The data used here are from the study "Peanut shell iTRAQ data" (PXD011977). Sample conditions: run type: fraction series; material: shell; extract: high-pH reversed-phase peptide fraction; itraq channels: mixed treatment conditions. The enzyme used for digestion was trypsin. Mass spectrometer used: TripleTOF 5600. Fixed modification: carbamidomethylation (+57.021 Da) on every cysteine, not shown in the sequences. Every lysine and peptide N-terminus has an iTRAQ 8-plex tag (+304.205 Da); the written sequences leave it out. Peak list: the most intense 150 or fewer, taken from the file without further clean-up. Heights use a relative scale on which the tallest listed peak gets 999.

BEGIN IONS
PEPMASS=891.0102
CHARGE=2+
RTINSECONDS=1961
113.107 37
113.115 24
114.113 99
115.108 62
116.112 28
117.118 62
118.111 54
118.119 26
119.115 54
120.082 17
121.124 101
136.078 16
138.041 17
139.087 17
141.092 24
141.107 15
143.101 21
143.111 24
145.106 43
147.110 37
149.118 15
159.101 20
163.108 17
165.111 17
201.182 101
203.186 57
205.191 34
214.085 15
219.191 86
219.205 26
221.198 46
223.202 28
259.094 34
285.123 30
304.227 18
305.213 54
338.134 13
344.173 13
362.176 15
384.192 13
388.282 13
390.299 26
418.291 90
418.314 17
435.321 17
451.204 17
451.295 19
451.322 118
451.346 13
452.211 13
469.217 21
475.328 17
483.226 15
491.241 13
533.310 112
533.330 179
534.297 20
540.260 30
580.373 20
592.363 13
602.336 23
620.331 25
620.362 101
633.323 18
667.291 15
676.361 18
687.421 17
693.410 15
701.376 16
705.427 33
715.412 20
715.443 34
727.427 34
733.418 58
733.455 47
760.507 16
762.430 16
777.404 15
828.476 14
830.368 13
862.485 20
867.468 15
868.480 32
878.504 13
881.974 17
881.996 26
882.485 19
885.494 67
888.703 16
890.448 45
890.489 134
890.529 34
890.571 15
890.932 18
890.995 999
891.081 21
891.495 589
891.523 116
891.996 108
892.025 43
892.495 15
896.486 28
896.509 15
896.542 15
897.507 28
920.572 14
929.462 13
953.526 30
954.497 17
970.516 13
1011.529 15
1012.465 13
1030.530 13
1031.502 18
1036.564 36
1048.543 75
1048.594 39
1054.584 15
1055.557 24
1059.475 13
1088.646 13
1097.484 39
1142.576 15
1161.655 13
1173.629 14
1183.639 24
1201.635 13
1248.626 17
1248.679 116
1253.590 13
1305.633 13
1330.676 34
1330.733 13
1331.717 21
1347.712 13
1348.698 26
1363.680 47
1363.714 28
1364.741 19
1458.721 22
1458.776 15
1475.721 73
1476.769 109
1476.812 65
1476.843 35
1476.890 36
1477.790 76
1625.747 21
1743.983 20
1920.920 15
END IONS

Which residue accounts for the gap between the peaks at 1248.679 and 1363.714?
For a gap of 115.035, the match is aspartate (D), with residue mass 115.027.

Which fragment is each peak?
b2 = 533.330; y1 = 451.322; y8 = 1248.679; b3 = 620.362; reporter ion = 114.113; b1 = 418.291; y6 = 1048.543; y5 = 885.494; reporter ion = 115.108; reporter ion = 117.118; reporter ion = 119.115; tag ion = 305.213; reporter ion = 118.111; b4 = 733.455; reporter ion = 113.107; b7-H2O = 1036.564; b9 = 1330.676; y3 = 727.427; b4-H2O = 715.443; y5-NH3 = 868.480; b6 = 953.526; y9 = 1363.714; reporter ion = 116.112; p-H2O^2 = 881.996; reporter ion = 118.119; a1 = 390.299; b8-H2O = 1183.639; reporter ion = 113.115; b3-H2O = 602.336; y2 = 580.373; imm(Y) = 136.078; b5 = 896.509; b7 = 1054.584; y4 = 828.476; a3 = 592.363; b5-H2O = 878.504; y7 = 1161.655; b8 = 1201.635

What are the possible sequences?
LDSIYGTFEK
Estimated confidence: 99%

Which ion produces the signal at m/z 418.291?
It is b1 at m/z 418.291: the first residue (L), charge 1+.

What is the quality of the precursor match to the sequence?
Calculated m/z: 891.0007; error: +10.7 ppm.

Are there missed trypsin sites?
It has none.